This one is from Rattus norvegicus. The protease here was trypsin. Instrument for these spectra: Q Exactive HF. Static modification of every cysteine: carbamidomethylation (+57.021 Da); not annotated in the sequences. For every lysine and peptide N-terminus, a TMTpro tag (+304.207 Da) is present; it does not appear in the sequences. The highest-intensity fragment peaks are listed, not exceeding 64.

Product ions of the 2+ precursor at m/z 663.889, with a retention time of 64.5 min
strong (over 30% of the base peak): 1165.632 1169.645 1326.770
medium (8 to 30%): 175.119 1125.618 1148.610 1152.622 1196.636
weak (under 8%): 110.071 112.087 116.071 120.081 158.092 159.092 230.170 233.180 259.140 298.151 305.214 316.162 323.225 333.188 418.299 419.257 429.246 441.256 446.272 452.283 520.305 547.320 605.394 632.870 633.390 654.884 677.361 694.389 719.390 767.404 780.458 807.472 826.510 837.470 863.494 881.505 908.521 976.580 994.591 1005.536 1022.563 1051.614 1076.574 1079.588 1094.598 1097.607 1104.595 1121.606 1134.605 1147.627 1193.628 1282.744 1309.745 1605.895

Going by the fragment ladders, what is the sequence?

Precursor m/z 663.889, charge 2+, neutral mass 1325.763 Da.

Reading the y ions from the C-terminus, with water plus a proton (19.018) as the start:
y1 175.119: +156.101 = R
y3 333.188: +158.069 = a gap consistent with A + S, or G + T
y4 446.272: +113.084 = L/I
y5 547.320: +101.048 = T
y6 694.389: +147.069 = F
y7 807.472: +113.083 = L/I
y8 908.521: +101.049 = T
What is left from the last y ion to MH+: 418.25 = N with the terminal +304.21

From the N-terminus, the b series, with one proton (1.007) as its origin:
b1 419.257: +418.250 = N with the terminal +304.21
b2 520.305: +101.048 = T
b3 633.390: +113.085 = L/I
b4 780.458: +147.068 = F
b5 881.505: +101.047 = T
b6 994.591: +113.086 = L/I
b7 1051.614: +57.023 = G
Delta mass, final b ion to full peptide (MH+ minus water): 257.15 = a gap consistent with R + T

Given the precursor mass, the b ion at 1051.614 and the y ion at 175.119 break bonds that are 101.04 apart: T

With a calculated mass of 1325.763 Da, NTIFTLGTR is the matched peptide. Note that the steps do not separate L from I.

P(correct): 99%
Peak identities:
175.119: y(1)
333.188: y(3)
446.272: y(4)
547.320: y(5)
694.389: y(6)
807.472: y(7)
908.521: y(8)
419.257: b(1)
520.305: b(2)
633.390: b(3)
780.458: b(4)
881.505: b(5)
994.591: b(6)
1051.614: b(7)
158.092: y(1)-NH3
259.140: y(2)-NH3
316.162: y(3)-NH3
429.246: y(4)-NH3
677.361: y(6)-NH3
863.494: b(5)-H2O
976.580: b(6)-H2O
605.394: a(3)
654.884: parent-H2O^2+
1326.770: parent
112.087: imm(R-NH3)
120.081: imm(F)
305.214: tag ion